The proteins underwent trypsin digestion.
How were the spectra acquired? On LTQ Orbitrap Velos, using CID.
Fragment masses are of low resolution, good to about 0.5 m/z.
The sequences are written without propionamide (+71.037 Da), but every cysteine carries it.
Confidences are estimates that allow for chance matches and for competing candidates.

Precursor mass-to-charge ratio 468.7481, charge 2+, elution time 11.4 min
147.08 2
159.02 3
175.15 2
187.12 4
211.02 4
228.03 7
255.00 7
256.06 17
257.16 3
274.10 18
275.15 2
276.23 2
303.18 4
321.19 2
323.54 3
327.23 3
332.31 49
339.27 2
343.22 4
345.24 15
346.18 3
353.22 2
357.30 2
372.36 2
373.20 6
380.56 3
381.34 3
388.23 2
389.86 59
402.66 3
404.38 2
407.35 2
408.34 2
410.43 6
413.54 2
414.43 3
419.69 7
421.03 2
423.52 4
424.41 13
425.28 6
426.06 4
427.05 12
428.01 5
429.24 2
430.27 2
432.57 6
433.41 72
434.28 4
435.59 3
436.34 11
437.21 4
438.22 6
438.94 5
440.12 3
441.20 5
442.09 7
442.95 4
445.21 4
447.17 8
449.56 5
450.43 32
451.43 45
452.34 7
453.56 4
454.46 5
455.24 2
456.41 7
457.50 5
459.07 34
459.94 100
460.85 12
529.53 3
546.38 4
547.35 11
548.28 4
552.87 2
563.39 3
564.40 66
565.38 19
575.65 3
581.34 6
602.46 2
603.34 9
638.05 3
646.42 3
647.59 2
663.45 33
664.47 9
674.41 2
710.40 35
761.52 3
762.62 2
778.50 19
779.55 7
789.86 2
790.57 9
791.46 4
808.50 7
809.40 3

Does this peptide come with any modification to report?
No, none to report.

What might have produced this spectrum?
ASDVNFRK
Match confidence: 0.99

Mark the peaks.
y1 at 147.08, b3-H2O at 256.06, b3 at 274.10, y5++ at 332.31, a4 at 345.24, b4 at 373.20, y6++ at 389.86, y7-H2O++ at 424.41, y7++ at 433.41, y3 at 450.43, prec-H2O++ at 459.94, y4-NH3 at 547.35, y4-NH3 M+1 at 548.28, y4 at 564.40, y4 M+1 at 565.38, y5-NH3 at 646.42, y5 at 663.45, y5 M+1 at 664.47, y6 at 778.50, y6 M+1 at 779.55, b7 at 790.57, b7 M+1 at 791.46

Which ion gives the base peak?
The peak at m/z 459.94 comes from prec-H2O++, that is, the whole peptide after loss of water.

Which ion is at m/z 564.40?
The ion at m/z 564.40 is y4, corresponding to the last 4 residues (NFRK), charge 1+.